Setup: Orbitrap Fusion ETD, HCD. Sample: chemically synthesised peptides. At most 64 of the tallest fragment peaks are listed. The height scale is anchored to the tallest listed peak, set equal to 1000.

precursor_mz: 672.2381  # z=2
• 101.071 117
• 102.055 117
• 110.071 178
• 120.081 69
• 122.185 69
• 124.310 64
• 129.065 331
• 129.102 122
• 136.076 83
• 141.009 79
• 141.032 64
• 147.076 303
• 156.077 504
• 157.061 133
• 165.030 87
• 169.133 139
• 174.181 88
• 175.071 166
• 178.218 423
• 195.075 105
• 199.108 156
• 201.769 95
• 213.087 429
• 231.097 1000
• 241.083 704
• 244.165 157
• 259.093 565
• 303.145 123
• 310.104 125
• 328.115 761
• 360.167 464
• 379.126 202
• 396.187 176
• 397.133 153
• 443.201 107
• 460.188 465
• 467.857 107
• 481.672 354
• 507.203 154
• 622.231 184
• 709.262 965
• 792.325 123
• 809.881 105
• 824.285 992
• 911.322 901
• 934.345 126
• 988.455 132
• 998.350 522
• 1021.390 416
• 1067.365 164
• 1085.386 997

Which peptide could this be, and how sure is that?
EESSSDSDM[+15.9949]GFH
Match confidence: 99%

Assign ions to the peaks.
231.097 [a2]; 1085.386 [y10]; 824.285 [y7]; 709.262 [y6]; 911.322 [y8]; 328.115 [b3-H2O]; 241.083 [b2-H2O]; 259.093 [b2]; 998.350 [y9]; 156.077 [y1]; 360.167 [y3]; 1021.390 [y10-CH4SO]; 147.076 [int(SS-CO)]; 622.231 [y5]; 110.071 [H immonium]; 175.071 [int(SS)]; 507.203 [y4]; 157.061 [int(SS-H2O)]; 934.345 [y9-CH4SO]; 303.145 [y2]; 102.055 [a1]; 443.201 [y4-CH4SO]; 120.081 [F immonium]

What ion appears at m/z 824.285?
m/z 824.285 represents y7, namely the last 7 residues (DSDMGFH), charge 1+.

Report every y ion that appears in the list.
y1, y2, y3, y4, y5, y6, y7, y8, y9 and y10.

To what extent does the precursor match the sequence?
The calculated value is m/z 672.2382, and the resulting error is -0.2 ppm.